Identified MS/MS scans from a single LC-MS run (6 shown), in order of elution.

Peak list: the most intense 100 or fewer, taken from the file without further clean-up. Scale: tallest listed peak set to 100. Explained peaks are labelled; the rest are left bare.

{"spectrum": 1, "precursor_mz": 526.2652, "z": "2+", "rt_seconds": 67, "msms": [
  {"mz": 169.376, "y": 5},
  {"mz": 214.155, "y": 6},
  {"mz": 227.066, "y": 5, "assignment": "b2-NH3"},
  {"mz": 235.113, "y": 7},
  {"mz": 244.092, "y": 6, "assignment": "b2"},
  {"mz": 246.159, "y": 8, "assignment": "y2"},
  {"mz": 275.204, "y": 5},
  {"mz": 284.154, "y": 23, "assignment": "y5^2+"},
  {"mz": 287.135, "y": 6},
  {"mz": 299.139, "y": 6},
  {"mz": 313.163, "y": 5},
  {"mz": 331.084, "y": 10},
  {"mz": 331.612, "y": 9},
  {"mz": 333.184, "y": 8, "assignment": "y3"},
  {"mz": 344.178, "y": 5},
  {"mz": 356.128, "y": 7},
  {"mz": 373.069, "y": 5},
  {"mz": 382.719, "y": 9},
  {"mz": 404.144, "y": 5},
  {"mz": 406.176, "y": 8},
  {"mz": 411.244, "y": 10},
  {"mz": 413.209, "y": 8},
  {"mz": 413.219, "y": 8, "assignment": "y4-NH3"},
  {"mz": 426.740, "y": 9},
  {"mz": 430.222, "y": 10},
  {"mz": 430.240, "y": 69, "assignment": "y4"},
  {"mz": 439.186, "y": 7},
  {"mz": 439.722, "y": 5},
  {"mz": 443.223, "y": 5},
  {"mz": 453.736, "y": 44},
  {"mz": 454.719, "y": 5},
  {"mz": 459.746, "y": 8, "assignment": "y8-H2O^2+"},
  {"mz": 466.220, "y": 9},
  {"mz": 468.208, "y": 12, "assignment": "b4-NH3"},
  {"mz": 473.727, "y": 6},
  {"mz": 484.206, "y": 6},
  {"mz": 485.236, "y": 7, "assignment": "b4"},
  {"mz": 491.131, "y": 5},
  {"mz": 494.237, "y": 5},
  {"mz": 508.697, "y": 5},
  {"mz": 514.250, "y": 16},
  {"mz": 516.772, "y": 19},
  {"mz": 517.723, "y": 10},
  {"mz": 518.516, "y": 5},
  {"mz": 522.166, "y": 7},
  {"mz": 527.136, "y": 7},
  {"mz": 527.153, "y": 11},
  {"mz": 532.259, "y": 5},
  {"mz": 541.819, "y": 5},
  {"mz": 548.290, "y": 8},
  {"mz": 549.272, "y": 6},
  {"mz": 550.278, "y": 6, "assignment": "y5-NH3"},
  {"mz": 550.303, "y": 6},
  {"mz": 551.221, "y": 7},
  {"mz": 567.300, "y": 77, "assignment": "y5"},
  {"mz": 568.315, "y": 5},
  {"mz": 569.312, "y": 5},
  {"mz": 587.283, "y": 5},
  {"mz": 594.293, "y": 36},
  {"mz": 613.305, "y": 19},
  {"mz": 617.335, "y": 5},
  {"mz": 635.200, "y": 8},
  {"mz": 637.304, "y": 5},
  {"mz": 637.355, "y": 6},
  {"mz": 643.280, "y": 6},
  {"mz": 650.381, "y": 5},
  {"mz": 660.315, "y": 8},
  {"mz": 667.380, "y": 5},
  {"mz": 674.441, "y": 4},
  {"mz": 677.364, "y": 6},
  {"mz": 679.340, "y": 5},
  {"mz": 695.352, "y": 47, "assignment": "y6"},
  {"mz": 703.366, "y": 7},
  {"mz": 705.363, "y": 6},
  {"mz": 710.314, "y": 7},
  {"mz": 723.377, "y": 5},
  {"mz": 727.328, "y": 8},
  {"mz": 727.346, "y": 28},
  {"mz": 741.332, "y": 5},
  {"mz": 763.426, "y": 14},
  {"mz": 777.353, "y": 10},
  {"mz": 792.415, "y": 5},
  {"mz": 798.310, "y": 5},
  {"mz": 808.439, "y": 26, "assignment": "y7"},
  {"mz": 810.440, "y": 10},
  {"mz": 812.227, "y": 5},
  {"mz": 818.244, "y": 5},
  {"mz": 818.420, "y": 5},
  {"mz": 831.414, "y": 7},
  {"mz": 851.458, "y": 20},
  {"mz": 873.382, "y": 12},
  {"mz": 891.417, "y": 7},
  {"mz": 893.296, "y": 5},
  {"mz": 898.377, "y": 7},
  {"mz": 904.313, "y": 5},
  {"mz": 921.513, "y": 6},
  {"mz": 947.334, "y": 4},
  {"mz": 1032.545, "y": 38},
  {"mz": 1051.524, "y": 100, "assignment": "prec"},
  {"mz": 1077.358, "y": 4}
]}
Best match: DQLQHPSAR, probability 99%
Calculated monoisotopic mass: 1050.5207 Da; Precursor error: -4.6 ppm; Matched intensity: 36%

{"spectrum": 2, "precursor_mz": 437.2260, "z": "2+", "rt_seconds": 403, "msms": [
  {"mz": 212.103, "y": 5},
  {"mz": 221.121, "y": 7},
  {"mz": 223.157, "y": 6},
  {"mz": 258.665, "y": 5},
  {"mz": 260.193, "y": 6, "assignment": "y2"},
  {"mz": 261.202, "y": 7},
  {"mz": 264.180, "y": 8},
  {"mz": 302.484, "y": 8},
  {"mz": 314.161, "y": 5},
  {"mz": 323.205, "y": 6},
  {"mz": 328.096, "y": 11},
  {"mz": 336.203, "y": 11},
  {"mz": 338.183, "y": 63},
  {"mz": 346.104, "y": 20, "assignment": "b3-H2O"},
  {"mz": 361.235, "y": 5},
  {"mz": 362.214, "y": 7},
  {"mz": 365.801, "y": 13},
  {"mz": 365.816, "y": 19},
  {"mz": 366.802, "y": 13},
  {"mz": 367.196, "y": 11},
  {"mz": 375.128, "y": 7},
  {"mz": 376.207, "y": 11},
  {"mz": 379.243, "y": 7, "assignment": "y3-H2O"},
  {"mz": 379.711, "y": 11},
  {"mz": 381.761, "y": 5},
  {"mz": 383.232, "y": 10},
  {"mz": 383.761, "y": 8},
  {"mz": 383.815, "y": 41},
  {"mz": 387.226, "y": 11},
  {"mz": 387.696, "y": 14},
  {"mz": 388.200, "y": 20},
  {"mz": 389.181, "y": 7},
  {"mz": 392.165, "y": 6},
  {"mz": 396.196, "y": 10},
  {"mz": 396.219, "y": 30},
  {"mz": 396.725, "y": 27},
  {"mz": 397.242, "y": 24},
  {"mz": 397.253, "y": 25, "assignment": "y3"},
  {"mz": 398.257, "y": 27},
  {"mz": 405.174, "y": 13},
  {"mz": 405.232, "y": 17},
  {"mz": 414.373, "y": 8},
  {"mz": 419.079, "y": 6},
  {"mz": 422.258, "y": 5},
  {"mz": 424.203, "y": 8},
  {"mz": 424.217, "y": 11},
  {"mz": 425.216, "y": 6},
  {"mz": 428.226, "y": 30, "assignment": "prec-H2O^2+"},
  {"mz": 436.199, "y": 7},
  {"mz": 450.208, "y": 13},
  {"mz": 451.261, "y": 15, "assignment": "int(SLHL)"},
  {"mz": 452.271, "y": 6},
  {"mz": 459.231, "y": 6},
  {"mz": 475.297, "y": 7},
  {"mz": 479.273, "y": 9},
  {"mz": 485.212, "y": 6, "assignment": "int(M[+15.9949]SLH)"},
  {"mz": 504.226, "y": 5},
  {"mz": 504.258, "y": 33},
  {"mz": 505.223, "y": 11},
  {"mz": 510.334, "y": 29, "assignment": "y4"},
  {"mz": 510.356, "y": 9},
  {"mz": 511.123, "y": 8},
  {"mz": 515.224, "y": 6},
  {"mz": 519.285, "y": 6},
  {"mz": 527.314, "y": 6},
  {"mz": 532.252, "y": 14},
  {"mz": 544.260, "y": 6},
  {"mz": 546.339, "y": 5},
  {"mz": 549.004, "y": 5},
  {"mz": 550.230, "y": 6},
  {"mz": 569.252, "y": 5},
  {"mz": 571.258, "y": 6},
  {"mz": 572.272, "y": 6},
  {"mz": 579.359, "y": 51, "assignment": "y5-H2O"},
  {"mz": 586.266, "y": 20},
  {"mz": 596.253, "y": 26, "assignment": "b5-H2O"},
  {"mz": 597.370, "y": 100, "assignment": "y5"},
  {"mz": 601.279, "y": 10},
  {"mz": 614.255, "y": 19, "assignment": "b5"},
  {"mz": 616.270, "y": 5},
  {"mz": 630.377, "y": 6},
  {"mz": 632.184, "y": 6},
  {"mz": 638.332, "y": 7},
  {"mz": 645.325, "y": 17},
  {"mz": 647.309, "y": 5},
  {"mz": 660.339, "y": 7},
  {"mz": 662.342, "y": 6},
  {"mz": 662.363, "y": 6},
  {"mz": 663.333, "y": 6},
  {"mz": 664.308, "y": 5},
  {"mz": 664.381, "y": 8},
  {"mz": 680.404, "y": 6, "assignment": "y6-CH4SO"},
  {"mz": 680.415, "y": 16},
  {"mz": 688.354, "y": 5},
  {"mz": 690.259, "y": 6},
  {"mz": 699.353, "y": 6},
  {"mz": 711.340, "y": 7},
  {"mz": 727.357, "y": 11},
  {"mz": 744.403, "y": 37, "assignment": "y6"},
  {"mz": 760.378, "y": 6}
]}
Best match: EM[+15.9949]SLHLK, probability 99%
Calculated monoisotopic mass: 872.4426 Da; Precursor error: -5.9 ppm; Matched intensity: 29%

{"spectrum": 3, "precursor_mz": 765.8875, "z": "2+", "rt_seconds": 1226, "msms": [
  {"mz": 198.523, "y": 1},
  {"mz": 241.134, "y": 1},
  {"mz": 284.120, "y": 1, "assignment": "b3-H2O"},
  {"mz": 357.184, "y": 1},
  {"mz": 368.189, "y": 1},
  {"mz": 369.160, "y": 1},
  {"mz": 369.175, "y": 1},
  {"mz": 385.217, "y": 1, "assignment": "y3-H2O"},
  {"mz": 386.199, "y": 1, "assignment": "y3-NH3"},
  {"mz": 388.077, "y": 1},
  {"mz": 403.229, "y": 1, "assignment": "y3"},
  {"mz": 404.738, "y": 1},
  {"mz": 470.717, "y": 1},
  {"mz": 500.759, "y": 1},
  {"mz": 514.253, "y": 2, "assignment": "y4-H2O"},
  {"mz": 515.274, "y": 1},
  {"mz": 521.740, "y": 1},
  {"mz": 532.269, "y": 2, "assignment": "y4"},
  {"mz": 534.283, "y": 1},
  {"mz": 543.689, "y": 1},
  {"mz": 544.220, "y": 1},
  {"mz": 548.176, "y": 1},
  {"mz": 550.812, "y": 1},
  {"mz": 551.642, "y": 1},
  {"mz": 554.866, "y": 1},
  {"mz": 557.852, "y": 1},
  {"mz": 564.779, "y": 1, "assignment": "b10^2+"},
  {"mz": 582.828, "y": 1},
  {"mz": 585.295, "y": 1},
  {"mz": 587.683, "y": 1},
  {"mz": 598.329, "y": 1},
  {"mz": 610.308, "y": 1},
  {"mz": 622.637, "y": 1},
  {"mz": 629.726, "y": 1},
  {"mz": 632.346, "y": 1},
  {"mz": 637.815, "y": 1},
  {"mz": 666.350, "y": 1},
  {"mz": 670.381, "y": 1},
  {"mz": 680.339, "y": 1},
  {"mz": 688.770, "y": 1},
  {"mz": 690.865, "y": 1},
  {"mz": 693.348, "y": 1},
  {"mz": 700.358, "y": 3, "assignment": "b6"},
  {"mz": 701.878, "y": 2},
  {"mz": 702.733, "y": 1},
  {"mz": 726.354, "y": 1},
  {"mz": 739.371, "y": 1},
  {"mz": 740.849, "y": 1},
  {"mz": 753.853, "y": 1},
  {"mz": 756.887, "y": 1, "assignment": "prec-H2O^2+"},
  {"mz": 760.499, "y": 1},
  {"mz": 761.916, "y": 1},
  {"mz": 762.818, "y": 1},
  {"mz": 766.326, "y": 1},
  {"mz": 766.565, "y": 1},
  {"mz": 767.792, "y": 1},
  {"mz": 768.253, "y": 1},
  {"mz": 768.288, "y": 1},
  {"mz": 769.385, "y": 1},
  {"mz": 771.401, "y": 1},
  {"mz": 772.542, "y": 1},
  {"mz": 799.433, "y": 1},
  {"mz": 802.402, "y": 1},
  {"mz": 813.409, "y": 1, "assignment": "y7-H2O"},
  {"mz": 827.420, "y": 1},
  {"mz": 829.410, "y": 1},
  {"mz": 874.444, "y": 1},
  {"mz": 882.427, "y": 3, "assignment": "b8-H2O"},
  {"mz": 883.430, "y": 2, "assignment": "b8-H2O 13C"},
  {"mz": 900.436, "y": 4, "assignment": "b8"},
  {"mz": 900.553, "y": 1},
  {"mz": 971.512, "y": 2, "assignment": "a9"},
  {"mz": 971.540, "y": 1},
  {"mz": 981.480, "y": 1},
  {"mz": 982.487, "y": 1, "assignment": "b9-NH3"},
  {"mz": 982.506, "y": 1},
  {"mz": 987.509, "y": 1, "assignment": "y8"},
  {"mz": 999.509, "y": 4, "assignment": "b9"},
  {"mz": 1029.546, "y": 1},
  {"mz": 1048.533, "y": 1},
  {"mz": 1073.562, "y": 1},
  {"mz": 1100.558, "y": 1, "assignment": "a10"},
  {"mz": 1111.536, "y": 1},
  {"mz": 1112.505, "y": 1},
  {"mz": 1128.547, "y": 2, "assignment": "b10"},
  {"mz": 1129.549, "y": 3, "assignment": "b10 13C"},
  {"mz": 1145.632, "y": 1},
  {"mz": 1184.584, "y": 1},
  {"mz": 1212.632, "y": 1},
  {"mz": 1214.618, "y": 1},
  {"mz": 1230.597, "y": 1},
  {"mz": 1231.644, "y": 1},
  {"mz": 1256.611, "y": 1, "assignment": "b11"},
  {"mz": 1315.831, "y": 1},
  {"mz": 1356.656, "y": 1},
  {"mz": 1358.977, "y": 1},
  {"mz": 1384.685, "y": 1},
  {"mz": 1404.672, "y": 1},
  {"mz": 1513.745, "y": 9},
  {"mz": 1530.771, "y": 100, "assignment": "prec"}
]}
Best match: EATELREAVEQQK, probability 90%
Calculated monoisotopic mass: 1529.7686 Da; Precursor error: -5.3 ppm; Matched intensity: 72%

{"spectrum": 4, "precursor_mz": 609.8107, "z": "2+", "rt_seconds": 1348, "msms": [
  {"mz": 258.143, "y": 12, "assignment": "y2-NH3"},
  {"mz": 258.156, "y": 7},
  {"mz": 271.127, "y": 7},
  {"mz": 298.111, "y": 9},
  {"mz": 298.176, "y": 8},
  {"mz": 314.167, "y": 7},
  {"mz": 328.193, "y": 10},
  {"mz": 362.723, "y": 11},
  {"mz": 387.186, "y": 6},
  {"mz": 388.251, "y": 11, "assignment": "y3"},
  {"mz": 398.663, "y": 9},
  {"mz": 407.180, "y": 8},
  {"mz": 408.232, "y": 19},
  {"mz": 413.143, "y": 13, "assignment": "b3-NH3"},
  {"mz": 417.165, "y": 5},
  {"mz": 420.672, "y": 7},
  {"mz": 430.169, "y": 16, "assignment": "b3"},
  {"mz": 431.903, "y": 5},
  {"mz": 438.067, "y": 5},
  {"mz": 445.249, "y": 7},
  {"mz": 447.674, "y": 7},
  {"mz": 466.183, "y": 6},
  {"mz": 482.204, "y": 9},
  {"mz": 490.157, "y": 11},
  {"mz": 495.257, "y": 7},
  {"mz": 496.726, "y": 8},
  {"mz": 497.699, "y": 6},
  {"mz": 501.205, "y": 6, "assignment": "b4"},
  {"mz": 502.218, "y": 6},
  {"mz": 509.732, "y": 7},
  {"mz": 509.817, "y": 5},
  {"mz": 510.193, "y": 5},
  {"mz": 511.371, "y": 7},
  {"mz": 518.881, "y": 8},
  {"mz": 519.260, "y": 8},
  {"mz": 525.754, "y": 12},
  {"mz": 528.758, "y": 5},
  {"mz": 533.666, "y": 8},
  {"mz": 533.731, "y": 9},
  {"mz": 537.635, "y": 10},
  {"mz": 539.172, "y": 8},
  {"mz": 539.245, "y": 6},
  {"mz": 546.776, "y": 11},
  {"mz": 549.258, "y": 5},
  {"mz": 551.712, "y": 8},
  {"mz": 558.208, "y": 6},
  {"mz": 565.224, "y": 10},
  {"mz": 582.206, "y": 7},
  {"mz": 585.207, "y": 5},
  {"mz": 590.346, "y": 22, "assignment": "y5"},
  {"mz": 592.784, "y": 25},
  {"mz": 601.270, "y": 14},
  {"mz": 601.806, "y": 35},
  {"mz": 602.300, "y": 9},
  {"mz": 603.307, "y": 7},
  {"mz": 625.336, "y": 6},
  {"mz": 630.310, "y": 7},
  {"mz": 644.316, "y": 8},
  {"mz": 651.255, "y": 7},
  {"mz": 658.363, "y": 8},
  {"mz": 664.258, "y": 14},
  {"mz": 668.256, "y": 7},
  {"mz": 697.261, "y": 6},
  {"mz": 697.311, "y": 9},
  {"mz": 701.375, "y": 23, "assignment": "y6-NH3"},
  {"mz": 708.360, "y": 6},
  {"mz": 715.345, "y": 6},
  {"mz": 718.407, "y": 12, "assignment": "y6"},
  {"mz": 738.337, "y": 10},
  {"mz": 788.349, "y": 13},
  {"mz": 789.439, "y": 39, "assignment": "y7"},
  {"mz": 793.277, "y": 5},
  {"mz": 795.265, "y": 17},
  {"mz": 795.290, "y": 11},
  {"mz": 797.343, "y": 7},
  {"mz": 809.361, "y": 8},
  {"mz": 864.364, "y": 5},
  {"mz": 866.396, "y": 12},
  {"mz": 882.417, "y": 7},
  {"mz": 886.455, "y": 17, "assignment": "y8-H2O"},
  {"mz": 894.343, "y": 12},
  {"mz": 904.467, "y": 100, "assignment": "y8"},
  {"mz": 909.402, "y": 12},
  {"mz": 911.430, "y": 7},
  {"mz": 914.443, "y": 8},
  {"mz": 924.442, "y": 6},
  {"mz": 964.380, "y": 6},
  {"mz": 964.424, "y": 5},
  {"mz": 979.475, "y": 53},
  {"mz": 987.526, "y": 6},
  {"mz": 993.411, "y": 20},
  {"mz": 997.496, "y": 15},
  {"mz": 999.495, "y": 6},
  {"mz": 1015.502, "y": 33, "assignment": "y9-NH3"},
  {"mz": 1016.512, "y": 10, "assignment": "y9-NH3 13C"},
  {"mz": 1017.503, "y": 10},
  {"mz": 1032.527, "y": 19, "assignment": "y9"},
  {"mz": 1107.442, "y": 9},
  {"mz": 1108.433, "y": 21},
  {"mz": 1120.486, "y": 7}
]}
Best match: WQDAQTTLQK, probability 99%
Calculated monoisotopic mass: 1217.6041 Da; Precursor error: +2.3 ppm; Matched intensity: 29%

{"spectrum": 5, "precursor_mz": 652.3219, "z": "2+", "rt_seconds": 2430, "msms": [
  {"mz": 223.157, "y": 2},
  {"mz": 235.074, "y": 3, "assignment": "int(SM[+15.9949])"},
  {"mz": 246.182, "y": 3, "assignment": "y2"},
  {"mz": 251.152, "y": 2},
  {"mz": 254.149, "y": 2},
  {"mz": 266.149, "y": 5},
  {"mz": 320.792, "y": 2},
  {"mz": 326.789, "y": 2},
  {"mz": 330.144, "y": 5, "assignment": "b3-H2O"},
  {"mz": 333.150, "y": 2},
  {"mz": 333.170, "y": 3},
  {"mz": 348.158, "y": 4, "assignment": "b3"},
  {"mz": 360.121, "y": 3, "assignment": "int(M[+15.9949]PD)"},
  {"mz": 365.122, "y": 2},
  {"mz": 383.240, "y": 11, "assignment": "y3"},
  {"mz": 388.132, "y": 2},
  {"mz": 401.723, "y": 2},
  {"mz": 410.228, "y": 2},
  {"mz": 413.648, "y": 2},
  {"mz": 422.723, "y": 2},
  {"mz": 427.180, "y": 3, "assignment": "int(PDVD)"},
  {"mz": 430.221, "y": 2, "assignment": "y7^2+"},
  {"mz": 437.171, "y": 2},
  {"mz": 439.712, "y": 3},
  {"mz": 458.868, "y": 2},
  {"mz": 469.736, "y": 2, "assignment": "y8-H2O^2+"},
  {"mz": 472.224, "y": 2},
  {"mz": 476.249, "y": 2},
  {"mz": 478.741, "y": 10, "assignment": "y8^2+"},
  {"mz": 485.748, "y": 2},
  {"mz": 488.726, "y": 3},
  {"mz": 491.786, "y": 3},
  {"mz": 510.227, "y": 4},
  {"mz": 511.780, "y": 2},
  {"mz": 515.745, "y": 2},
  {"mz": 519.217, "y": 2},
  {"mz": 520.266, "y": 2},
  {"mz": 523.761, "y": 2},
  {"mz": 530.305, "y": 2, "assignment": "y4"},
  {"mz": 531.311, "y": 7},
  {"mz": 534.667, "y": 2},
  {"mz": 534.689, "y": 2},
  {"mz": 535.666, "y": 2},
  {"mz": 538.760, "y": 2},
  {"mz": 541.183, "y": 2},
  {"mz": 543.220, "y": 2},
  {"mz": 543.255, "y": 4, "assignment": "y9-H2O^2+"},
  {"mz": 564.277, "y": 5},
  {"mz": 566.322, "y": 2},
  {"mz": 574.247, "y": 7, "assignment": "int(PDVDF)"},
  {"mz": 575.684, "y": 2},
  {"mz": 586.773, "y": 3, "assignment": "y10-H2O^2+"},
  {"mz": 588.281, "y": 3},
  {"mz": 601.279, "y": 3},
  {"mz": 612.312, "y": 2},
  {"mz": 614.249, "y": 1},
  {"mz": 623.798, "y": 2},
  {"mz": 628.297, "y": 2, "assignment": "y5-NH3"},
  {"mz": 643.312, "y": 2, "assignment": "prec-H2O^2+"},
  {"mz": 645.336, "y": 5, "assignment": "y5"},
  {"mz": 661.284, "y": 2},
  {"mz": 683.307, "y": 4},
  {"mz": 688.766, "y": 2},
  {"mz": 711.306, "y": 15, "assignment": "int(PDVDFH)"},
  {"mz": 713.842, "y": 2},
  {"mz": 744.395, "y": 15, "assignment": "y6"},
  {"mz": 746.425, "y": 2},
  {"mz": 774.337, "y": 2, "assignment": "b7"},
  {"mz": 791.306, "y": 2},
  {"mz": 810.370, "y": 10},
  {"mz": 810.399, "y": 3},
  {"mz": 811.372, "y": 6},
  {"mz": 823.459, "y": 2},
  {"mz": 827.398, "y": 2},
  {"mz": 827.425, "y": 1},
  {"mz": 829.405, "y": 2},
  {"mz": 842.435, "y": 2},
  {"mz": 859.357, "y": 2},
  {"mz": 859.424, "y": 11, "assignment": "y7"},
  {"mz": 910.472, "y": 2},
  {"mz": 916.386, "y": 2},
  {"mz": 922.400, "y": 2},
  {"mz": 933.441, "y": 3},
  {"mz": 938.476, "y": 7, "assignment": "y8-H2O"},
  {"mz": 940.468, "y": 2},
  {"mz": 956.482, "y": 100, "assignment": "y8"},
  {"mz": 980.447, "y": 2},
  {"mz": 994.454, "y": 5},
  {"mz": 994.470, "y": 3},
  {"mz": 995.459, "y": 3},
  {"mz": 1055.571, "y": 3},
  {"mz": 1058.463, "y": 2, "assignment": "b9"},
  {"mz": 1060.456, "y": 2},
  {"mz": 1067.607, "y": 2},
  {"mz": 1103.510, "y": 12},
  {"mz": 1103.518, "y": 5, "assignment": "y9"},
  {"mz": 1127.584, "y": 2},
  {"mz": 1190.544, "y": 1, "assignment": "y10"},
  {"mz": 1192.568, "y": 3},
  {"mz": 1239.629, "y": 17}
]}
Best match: LSM[+15.9949]PDVDFHVK, probability 99%
Calculated monoisotopic mass: 1302.6278 Da; Precursor error: +1.1 ppm; Matched intensity: 52%

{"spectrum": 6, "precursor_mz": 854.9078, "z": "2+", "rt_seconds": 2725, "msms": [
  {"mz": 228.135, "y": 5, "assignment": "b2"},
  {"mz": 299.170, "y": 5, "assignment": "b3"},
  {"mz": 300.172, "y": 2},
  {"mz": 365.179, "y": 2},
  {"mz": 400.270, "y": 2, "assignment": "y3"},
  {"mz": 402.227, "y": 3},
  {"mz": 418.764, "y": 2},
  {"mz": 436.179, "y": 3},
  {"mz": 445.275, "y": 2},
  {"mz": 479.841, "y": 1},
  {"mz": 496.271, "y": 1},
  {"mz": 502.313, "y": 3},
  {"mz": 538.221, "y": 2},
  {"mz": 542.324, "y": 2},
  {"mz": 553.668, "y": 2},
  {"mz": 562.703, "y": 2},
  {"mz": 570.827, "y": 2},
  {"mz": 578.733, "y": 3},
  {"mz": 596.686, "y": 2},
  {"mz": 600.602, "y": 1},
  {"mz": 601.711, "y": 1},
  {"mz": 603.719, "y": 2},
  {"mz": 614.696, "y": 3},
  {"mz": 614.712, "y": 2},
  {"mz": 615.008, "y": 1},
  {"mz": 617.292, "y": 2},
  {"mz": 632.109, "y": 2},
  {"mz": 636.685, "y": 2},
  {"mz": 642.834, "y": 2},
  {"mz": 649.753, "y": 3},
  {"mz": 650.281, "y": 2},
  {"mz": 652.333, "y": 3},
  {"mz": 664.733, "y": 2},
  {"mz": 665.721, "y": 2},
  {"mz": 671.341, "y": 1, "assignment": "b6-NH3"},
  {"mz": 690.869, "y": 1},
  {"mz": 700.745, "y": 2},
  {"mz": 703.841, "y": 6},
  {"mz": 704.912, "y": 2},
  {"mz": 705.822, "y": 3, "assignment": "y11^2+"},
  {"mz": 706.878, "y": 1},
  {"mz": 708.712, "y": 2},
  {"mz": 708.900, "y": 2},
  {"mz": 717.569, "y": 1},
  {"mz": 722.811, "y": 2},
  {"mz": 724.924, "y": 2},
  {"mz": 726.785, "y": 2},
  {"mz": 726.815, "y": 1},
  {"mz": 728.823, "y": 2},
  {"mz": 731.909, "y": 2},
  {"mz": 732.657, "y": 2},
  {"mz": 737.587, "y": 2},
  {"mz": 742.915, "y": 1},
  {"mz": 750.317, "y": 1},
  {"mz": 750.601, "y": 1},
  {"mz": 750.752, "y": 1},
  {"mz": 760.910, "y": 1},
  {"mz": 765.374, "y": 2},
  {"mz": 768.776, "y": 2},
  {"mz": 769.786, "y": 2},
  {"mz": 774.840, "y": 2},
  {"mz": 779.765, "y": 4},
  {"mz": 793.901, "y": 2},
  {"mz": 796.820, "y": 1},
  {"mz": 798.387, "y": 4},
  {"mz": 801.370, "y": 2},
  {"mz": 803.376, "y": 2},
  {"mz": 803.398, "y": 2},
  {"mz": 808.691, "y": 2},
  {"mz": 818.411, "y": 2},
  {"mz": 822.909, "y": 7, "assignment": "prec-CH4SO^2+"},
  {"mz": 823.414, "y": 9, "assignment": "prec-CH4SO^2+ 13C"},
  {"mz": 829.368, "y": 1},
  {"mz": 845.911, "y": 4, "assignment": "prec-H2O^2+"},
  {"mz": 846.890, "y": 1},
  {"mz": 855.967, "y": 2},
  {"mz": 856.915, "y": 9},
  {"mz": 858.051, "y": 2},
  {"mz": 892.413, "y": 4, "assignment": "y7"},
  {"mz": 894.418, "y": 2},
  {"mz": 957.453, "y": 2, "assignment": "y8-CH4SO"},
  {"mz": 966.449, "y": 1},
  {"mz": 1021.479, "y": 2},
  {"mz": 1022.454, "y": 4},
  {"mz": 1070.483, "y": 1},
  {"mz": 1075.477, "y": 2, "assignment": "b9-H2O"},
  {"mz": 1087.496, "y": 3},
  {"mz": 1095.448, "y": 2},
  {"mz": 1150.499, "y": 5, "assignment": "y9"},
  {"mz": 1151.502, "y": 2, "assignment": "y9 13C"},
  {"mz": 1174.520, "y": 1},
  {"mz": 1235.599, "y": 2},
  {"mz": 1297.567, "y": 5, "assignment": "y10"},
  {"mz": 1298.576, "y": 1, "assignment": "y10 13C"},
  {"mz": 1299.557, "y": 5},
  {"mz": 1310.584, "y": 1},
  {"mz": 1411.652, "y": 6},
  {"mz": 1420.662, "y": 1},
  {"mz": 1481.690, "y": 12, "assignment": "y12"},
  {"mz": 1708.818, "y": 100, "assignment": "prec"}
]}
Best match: NLALFEEEM[+15.9949]DTRPK, probability 90%
Calculated monoisotopic mass: 1707.8138 Da; Precursor error: -7.5 ppm; Matched intensity: 49%

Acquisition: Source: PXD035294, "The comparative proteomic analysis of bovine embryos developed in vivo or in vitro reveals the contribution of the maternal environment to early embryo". The biological material was derived from Bos taurus. The study compares the proteome of bovine embryos developed in vivo (recovered from superovulated, inseminated donors) with embryos produced in vitro, to assess the maternal contribution to early development. Pools of 4 grade-1 embryos at five stages (4-6 cell, 8-12 cell, morula, compact morula, blastocyst) were analysed by label-free quantitative nanoLC-MS/MS, with 3-4 pools per origin and stage. Sample conditions: material: pool of 4 embryos; time: blastocyst. Protein cleavage by trypsin. Instrument: timsTOF.